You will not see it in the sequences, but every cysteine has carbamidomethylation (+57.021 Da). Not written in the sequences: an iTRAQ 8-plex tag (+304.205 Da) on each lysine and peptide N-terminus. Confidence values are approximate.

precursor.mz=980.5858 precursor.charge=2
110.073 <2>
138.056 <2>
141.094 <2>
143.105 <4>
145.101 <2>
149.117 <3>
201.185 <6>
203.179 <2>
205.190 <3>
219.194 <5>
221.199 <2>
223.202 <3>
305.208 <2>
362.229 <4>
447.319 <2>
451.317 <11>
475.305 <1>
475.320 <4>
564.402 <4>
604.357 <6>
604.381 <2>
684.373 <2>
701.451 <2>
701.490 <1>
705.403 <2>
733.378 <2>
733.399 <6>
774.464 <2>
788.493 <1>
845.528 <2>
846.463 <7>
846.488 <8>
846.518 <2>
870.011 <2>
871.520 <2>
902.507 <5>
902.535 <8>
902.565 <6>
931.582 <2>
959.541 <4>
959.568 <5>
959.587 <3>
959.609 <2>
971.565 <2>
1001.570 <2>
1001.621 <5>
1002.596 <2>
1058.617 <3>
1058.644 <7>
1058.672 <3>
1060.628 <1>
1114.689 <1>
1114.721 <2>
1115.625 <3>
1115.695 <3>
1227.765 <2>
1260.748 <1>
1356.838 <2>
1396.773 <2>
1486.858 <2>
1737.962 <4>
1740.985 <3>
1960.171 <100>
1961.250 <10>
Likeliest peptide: GLEELLVGGSHLK, very high
Calculated monoisotopic mass: 1959.1614 Da
Precursor mass error: -2.2 ppm
Backbone bonds with an ion: 12 of 12
Order taken from the database: none
Peaks accounted for:
- p, 1960.171
- y1, 451.317
- b5, 846.488
- y6, 902.535
- b7, 1058.644
- b4, 733.399
- b3, 604.357
- y7, 1001.621
- b6, 959.568
- b2, 475.320
- b1, 362.229
- y2, 564.402
- immonium H, 110.073
- y3, 701.451
- b11, 1396.773
- p-H2O²⁺, 971.565
- y5, 845.528
- a6, 931.582
- y10, 1356.838
- a2, 447.319
- y9, 1227.765
- a4, 705.403
- y4, 788.493
- y8, 1114.689

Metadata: Taxon: Felis catus. Conditions of this sample: time: 7 days post-infection. For digestion, trypsin was used. MS used: TripleTOF 5600.